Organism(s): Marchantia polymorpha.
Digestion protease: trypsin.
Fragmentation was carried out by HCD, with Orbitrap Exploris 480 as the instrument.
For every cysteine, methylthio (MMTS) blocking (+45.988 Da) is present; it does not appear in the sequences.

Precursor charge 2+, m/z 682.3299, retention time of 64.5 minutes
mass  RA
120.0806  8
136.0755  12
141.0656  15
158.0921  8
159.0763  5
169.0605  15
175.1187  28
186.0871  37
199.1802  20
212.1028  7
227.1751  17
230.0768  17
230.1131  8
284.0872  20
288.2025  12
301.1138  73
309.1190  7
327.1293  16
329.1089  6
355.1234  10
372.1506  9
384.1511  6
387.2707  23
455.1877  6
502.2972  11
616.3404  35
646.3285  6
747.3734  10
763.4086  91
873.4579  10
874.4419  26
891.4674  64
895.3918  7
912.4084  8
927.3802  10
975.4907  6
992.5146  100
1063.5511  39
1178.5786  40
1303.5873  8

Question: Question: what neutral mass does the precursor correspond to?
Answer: In daltons, 1362.645, from (m/z − 1.00728) × 2.

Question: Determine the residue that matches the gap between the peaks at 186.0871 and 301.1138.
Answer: Spacing 115.0267 -> aspartate (D), residue mass 115.0269.

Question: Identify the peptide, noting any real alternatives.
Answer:
1. ANDATQFNDVIR, probability 99%

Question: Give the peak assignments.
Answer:
- 120.0806: immonium F
- 158.0921: a2
- 169.0605: b2-NH3
- 175.1187: y1
- 186.0871: b2
- 212.1028: internal TQ-H2O
- 230.0768: internal ND
- 230.1131: internal TQ
- 284.0872: b3-NH3
- 288.2025: y2
- 301.1138: b3
- 355.1234: b4-NH3
- 372.1506: b4
- 387.2707: y3
- 455.1877: b5-H2O
- 502.2972: y4
- 616.3404: y5
- 763.4086: y6
- 873.4579: y7-H2O
- 874.4419: y7-NH3
- 891.4674: y7
- 975.4907: y8-NH3
- 992.5146: y8
- 1063.5511: y9
- 1178.5786: y10

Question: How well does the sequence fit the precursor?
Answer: m/z (calc) = 682.3337; error = -5.5 ppm.